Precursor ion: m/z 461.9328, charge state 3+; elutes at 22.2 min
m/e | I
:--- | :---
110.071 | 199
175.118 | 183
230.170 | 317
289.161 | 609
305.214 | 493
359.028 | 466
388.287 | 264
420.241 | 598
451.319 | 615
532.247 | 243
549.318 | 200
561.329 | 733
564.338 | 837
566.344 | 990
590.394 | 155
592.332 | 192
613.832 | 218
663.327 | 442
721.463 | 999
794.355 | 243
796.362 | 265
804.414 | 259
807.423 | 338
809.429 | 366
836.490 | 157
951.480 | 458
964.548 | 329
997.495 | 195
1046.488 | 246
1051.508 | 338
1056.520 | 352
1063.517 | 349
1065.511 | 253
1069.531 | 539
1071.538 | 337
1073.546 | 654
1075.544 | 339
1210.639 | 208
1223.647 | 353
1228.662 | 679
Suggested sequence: (+304.21)-DQDGGRK(+304.21) - 98%
Chemical formula: C45[13C]14H100N14[15N]4O19
Calculated mass: 1382.7763 Da
Error: +0.2 ppm
Share of listed intensity explained: 24%
Bond coverage: 4 of 6
Protein: Small ribosomal subunit protein eS19 (Rps19, Q9CZX8)
Residues the ladder does not order: G4-R6
Fragment assignments:
- intact tag, 305.21
- b1, 420.24
- y1, 451.32
- y2-NH3, 590.39
- b3, 663.33
- y4, 721.46
- y5, 836.49
- y6, 964.55

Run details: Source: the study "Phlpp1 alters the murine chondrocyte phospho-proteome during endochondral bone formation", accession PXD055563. Sample: Mus musculus. Sample conditions: material: chondrocytes; extract: total protein (unenriched); fraction: 10. Proteins were proteolysed with trypsin. Acquisition instrument: Orbitrap Fusion Lumos.